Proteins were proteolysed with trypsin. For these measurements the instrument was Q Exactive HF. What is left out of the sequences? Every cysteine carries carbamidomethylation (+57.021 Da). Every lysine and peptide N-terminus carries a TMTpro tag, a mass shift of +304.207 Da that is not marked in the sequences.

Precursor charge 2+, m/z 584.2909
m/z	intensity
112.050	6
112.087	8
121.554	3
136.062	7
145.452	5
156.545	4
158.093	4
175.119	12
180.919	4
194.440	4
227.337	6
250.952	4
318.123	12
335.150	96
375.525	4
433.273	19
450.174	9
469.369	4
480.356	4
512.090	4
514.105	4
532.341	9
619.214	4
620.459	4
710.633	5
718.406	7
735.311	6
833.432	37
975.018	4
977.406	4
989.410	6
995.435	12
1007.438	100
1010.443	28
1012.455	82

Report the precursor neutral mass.
From (m/z − 1.00728) × 2 we get 1166.567 Da.

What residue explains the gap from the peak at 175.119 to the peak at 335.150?
The two peaks differ by 160.031; this matches cysteine (C) with carbamidomethylation, residue mass 160.031.

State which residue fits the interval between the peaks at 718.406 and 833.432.
The step is 115.026; aspartate (D) has residue mass 115.027 and matches it.

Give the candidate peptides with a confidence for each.
QVGEDCR
Confidence in the match: secure

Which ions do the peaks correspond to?
175.119 y1; 335.150 y2; 450.174 y3; 735.311 y6; 433.273 b1; 532.341 b2; 718.406 b4; 833.432 b5; 158.093 y1-NH3; 318.123 y2-NH3; 619.214 y5-NH3; 112.087 imm(R-NH3)